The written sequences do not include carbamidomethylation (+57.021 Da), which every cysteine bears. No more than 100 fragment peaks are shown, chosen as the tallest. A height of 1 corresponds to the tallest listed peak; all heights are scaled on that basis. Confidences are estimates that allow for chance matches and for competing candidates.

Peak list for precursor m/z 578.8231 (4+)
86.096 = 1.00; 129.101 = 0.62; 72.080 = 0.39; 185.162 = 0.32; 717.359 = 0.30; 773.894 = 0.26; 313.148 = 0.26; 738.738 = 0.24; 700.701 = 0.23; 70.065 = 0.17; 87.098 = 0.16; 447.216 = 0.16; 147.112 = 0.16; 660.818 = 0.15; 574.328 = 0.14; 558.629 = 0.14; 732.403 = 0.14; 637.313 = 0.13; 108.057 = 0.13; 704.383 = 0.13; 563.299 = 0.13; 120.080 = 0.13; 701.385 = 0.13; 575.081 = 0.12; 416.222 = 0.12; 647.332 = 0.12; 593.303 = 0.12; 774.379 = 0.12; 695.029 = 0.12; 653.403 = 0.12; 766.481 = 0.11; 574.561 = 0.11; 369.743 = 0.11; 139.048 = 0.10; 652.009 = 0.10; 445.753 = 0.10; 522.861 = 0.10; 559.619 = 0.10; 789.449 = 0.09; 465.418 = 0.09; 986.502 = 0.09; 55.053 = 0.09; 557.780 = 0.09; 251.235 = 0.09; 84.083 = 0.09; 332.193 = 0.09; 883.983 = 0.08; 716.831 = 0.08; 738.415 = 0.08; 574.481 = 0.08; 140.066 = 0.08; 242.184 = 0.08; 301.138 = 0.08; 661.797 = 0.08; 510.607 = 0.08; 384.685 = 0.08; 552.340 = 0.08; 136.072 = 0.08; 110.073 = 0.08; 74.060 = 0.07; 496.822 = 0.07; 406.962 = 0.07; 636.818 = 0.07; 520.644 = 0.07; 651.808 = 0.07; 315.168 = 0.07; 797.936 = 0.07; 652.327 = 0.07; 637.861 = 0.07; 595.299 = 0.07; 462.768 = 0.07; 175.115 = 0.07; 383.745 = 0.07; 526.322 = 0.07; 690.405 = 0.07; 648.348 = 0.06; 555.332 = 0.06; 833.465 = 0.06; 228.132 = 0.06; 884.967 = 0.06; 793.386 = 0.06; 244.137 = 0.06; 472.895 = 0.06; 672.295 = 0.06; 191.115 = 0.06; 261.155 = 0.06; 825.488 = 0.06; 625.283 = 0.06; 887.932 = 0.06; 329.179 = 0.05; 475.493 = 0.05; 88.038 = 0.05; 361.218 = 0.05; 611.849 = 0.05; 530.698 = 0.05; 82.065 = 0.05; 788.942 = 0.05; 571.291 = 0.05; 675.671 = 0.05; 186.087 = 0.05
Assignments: {"147.112": "y(1)", "74.060": "y(1)^2", "261.155": "y(2)", "332.193": "y(3)", "447.216": "y(4)", "647.332": "y(6)", "660.818": "y(12)^2", "717.359": "y(13)^2", "773.894": "y(14)^2", "986.502": "y(19)^2", "700.701": "y(20)^3", "738.415": "y(21)^3", "552.340": "b(6)", "653.403": "b(7)", "766.481": "b(8)", "383.745": "b(8)^2", "496.822": "b(10)^2", "690.405": "b(13)^2", "797.936": "b(15)^2", "833.465": "b(16)^2", "883.983": "b(17)^2", "129.101": "y(1)-H2O", "315.168": "y(3)-NH3", "651.808": "y(12)-H2O^2", "788.942": "b(15)-H2O^2", "789.449": "b(15)-NH3^2", "185.162": "a(2)", "574.328": "precursor-H2O^4", "574.561": "precursor-NH3^4", "186.087": "int. AN", "242.184": "int. LK", "313.148": "int. PGGT", "329.179": "int. GGTI", "70.065": "immonium P", "72.080": "immonium V", "86.096": "immonium L/I", "88.038": "immonium D", "110.073": "immonium H", "87.098": "immonium L/I iso1"}
Peptide: VLKPGGTILLYHSQSATVDANK
Chance of being right: 99%
PTMs: none; Theoretical neutral mass: 2311.2536 Da; Intensity explained: 54%; Bond coverage: 16 of 21; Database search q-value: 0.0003; Protein match: Anamorsin homolog (L484_014980, W9SI96); Location: 79-100; Neutral mass: 2311.263 Da; Residues the ladder does not order: P4-G6, Y11-S13, Q14-S15

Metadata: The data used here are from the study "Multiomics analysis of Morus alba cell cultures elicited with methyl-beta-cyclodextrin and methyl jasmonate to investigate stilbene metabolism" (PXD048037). Species of origin: Morus alba. Recorded for this sample: material: suspension culture cells; extract: total protein, phenol extraction, tryptic digest; treatment: control (unelicited); time: 72 h. Peptides were produced with trypsin as the protease. Data were collected with CID fragmentation on 6550 iFunnel Q-TOF LC/MS.